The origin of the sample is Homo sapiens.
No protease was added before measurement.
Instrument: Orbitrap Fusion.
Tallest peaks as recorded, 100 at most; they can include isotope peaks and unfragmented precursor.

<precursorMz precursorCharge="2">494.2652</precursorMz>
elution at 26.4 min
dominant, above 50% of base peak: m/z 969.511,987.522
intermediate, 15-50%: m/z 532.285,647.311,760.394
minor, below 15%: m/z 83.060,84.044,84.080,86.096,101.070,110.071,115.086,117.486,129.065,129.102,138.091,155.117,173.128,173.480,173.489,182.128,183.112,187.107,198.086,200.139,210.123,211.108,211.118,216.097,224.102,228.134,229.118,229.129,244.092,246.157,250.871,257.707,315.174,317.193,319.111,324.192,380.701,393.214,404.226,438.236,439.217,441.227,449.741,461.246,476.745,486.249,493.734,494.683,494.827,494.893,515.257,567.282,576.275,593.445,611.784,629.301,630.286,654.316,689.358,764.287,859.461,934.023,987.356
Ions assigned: 246.157 [y2], 317.193 [y3], 404.226 [y4], 532.285 [y5], 647.311 [y6], 760.394 [y7], 380.701 [y7 2+], 859.461 [y8], 228.134 [b2], 449.741 [b8 2+], 229.129 [y2-NH3], 515.257 [y5-NH3], 629.301 [y6-H2O], 630.286 [y6-NH3], 210.123 [b2-H2O], 211.108 [b2-NH3], 324.192 [b3-NH3], 438.236 [b4-H2O], 439.217 [b4-NH3], 567.282 [b5-NH3], 654.316 [b6-NH3], 441.227 [b8-NH3 2+], 101.070 [a1], 200.139 [a2], 987.522 [parent], 84.044 [imm Q-NH3], 86.096 [imm L/I]
Call: QVLDQSARA, 99%
Modified residues: none
Formula: C40H70N14O15
Precursor mass error: +1.4 ppm
Matched intensity: 60%
Cleavages seen: 8 of 8
Source protein: Programmed cell death protein 5 (PDCD5, O14737)
Location: 46-54
Taxon: Homo sapiens
Neutral mass: 986.516 Da